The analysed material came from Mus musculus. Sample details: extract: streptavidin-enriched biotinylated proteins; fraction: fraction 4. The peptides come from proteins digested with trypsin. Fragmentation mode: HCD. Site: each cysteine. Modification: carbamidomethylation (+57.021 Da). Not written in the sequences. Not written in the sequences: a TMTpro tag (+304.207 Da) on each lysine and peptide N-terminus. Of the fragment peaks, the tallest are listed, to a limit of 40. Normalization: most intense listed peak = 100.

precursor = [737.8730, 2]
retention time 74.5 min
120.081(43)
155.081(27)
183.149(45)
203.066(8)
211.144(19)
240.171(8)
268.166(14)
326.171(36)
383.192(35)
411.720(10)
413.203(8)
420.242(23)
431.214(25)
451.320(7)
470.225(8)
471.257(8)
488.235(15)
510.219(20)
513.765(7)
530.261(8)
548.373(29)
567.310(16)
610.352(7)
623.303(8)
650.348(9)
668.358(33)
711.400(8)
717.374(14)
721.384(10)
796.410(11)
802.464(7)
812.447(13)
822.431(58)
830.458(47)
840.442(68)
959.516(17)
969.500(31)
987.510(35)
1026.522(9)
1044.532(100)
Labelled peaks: 431.214 is y(4), 488.235 is y(5), 420.242 is b(1), 567.310 is b(2), 668.358 is b(3), 840.442 is b(5), 987.510 is b(6), 1044.532 is b(7), 203.066 is y(2)-H2O, 413.203 is y(4)-H2O, 470.225 is y(5)-H2O, 650.348 is b(3)-H2O, 721.384 is b(4)-H2O, 822.431 is b(5)-H2O, 969.500 is b(6)-H2O, 1026.522 is b(7)-H2O, 812.447 is a(5), 959.516 is a(6), 155.081 is GP internal, 183.149 is PL-CO internal, 211.144 is PL internal, 268.166 is GPL internal, 326.171 is PLD internal, 383.192 is GPLD internal, 120.081 is imm. F
First choice: DFTATFGPLDS - 0.99
PTMs: only the fixed ones
Formula: C61[13C]7H100N12[15N]2O22
Theoretical neutral mass: 1473.7312 Da
Precursor error: +0.2 ppm
Neutral mass: 1473.731 Da
Termini: one end was not made by the enzyme